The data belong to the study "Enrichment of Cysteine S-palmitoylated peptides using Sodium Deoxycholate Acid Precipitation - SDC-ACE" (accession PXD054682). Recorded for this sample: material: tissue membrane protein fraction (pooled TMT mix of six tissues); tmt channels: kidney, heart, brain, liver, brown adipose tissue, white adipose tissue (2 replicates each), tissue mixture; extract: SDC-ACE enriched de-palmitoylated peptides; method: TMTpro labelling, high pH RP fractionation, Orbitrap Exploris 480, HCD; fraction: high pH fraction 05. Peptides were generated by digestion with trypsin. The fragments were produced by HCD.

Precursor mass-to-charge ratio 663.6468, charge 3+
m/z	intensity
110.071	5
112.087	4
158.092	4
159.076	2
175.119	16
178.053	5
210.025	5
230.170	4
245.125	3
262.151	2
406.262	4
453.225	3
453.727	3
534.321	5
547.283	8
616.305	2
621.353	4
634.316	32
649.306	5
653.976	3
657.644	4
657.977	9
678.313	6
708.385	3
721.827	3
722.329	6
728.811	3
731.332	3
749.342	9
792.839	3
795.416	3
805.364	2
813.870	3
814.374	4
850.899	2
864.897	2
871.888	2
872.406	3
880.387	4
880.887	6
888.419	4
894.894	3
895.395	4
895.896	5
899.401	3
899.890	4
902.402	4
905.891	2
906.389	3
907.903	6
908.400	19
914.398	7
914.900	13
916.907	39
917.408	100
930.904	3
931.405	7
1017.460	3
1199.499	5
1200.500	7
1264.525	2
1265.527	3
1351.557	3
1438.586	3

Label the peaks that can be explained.
175.119 (y1 +R), 262.151 (y2 +S), 547.283 (y5 +PST), 634.316 (y6 +S), 749.342 (y7 +D), 453.225 (y8++ +R), 406.262 (b1 +(tmtpro)-T), 534.321 (b2 +Q), 621.353 (b3 +S), 708.385 (b4 +S), 795.416 (b5 +S), 678.313 (b9++), 721.827 (b10++ +S), 813.870 (b12++ +PS), 907.903 (b14++ +TS), 158.092 (y1-NH3), 245.125 (y2-NH3), 616.305 (y6-H2O), 731.332 (y7-H2O), 888.419 (y8-NH3), 1017.460 (y9-NH3), 1264.525 (y11-NH3), 1351.557 (y12-NH3), 1438.586 (y13-NH3), 805.364 (b12-NH3++), 899.401 (b14-NH3++), 657.644 (parent-H2O+++), 657.977 (parent-NH3+++), 112.087 (R-NH3 immonium), 453.727 (y8++ 13C), 814.374 (b12++ 13C), 1265.527 (y11-NH3 13C)

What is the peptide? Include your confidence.
1) (tmtpro)-TQSSSC(cam)ERDSPSTSR: 99%

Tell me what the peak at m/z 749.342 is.
m/z: 749.342 | Ion: y7 | Description: the last 7 residues (DSPSTSR), charge 1+

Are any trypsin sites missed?
1 (after R8).